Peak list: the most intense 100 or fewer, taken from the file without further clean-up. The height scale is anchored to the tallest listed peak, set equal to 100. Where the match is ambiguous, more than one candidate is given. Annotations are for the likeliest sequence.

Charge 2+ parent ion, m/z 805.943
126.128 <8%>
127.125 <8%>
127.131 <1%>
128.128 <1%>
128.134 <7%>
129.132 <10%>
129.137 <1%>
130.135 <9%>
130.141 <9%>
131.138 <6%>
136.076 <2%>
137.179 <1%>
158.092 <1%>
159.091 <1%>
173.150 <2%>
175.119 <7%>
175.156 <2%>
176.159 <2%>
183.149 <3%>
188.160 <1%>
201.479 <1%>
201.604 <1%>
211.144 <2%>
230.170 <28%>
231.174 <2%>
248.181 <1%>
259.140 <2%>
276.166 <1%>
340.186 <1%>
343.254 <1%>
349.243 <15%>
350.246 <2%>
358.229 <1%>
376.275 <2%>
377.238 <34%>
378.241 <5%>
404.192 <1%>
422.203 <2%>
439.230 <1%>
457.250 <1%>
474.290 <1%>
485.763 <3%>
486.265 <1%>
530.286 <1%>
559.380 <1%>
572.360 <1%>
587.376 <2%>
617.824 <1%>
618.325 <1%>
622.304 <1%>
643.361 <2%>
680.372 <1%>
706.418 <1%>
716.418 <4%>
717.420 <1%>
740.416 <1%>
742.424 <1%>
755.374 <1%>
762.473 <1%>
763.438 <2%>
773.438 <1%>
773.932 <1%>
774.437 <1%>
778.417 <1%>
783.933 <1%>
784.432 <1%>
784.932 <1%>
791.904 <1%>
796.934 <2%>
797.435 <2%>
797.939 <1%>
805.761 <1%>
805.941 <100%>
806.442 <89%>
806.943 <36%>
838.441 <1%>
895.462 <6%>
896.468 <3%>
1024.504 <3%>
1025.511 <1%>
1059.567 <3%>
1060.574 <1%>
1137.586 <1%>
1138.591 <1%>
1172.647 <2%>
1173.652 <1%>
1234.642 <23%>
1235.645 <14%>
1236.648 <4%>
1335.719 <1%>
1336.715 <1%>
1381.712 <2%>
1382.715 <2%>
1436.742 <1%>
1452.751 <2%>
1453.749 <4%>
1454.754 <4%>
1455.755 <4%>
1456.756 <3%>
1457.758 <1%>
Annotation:
175.119: y1+
276.166: y2+
439.230: y3+
680.372: y6+
838.441: y8+
895.462: y9+
1024.504: y10+
1137.586: y11+
1234.642: y12+
617.824: y12++
377.238: b1+
474.290: b2+
587.376: b3+
716.418: b4+
773.438: b5+
1059.567: b9+
1172.647: b10+
1335.719: b11+
158.092: y1-NH3+
259.140: y2-NH3+
422.203: y3-NH3+
349.243: a1+
559.380: a3+
796.934: p-H2O++
805.941: p++
183.149: PL-CO internal
211.144: PL internal
340.186: PLE internal
136.076: immonium Y
230.170: whole tag
126.128: reporter ion
127.125: reporter ion
127.131: reporter ion
128.128: reporter ion
128.134: reporter ion
129.132: reporter ion
129.137: reporter ion
130.135: reporter ion
130.141: reporter ion
131.138: reporter ion
231.174: whole tag M+1
350.246: a1+ M+1
378.241: b1+ M+1
618.325: y12++ M+1
717.420: b4+ M+1
797.435: p-H2O++ M+1
797.939: p-H2O++ M+2
806.442: p++ M+1
806.943: p++ M+2
896.468: y9+ M+1
1025.511: y10+ M+1
1060.574: b9+ M+1
1138.591: y11+ M+1
1173.652: b10+ M+1
1235.645: y12+ M+1
1236.648: y12+ M+2
1336.715: b11+ M+1
Top candidate: (+229.16)-FPLEGGTGAIYTR, probability 0.99
Calculated monoisotopic mass: 1609.8667 Da | Cleavages seen: 10 of 12 | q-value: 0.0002

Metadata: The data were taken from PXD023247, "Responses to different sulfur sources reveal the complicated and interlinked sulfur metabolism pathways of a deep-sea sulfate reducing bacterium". The sample comes from Oceanidesulfovibrio marinus. Digestion enzyme: trypsin. Mass spectrometer: Q Exactive Plus. Fragmentation method: HCD.